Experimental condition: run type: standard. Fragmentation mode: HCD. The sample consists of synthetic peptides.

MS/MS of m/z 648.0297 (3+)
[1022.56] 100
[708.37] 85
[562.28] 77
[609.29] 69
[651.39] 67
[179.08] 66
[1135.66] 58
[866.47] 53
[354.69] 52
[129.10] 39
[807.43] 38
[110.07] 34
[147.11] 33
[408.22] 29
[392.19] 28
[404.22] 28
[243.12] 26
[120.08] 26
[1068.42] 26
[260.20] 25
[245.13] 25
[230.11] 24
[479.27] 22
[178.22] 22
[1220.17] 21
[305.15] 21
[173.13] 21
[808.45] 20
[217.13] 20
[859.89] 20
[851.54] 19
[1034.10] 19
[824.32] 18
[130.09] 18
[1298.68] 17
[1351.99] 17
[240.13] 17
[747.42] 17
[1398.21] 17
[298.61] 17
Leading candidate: TQAPPNVVLGVTNPFFIK
Confidence: confident
PTMs: none
Chemical formula: C92H144N22O24
Order not shown by the fragments: T1-Q2, A3-N6, G10-V11, T12-N13, P14-F16
Annotation: 120.08 imm F | 129.10 y1-H2O | 130.09 y1-NH3 | 147.11 y1 | 217.13 int(PF-CO) | 230.11 b2 | 245.13 int(PF) | 260.20 y2 | 392.19 int(PFF) | 408.22 int(FFI) | 609.29 b6 | 651.39 y5 | 708.37 b7 | 807.43 b8 | 866.47 y7 | 1022.56 y9 | 1135.66 y10